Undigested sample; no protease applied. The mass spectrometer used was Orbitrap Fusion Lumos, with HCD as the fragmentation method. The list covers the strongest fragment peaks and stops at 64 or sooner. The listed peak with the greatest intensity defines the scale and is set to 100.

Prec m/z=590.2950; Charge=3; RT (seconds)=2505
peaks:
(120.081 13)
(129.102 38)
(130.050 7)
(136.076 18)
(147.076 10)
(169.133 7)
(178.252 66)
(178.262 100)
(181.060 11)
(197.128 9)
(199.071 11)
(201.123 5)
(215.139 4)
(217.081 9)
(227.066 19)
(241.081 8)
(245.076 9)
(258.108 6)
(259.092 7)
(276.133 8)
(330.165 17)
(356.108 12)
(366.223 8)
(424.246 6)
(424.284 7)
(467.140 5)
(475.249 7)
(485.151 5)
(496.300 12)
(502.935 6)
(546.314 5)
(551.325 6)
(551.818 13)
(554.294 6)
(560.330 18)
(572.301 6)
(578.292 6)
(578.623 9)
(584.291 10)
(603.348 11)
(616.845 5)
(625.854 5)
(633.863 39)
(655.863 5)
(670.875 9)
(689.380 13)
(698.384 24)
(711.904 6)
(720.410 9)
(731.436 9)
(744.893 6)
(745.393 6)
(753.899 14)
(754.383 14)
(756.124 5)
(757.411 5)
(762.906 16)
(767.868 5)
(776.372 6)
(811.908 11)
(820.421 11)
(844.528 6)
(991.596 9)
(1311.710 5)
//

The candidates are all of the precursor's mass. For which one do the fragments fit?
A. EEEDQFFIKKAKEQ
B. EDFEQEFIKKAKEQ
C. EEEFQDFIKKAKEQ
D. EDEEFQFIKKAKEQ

Selected: D, EDEEFQFIKKAKEQ.

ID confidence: firm, 99%
Matched peaks: immonium F 120.081, y1-17 130.050, y1 147.076, a2 217.081, b2-18 227.066, b2 245.076, y2-18 258.108, y2-17 259.092, internal FQ 276.133, b3-18 356.108, y6^2 366.223, y4 475.249, b4-18 485.151, y8^2 496.300, y9-18^2 551.325, y9-17^2 551.818, y9^2 560.330, precursor-18^3 584.291, y5 603.348, y10^2 633.863, y11-18^2 689.380, y11^2 698.384, y6 731.436, y12-18^2 753.899, y12^2 762.906, b13^2 811.908, y13^2 820.421, y7 844.528, y8 991.596